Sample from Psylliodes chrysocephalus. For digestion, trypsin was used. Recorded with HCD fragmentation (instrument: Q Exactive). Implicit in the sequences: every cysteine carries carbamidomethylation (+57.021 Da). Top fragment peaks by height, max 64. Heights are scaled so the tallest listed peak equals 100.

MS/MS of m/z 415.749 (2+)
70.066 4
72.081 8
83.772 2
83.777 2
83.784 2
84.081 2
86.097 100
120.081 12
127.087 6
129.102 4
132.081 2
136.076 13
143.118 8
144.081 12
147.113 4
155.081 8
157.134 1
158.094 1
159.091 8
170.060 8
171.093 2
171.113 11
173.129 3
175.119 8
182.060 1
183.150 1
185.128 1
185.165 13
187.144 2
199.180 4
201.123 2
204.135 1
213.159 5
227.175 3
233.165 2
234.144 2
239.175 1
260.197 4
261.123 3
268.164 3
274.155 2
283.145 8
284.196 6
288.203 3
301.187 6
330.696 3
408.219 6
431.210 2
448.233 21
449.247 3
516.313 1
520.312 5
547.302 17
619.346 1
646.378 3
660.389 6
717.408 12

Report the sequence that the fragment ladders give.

With a charge of 2+, the precursor at m/z 415.749 amounts to 829.483 Da as a neutral molecule.

y ions: C-terminus first, starting mass water plus a proton (19.018):
y1 175.119: +156.101 = R
y2 288.203: +113.084 = L/I
y3 448.233: +160.030 = C(+57.02)
y4 547.302: +99.069 = V
y5 660.389: +113.087 = L/I
y6 717.408: +57.019 = G
Subtracting the last y ion from MH+: 113.08 = L/I

The b series is read from the N-terminus and starts from a proton (1.007):
b2 171.113: +170.106 = a gap, perhaps A + V, or G + L/I
b3 284.196: +113.083 = L/I

LGLVCLR is the matched peptide, and its calculated mass is 829.484 Da. These steps cannot tell L from I.

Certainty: 99%
Peak identities:
72.08,Imm-V
86.10,Imm-L/I
143.12,a2
158.09,y1-NH3
171.11,b2
175.12,y1
185.17,internal-LV-CO
213.16,internal-LV
274.16,y4 2+
284.20,b3
288.20,y2
330.70,y5 2+
431.21,y3-NH3
448.23,y3
547.30,y4
660.39,y5
717.41,y6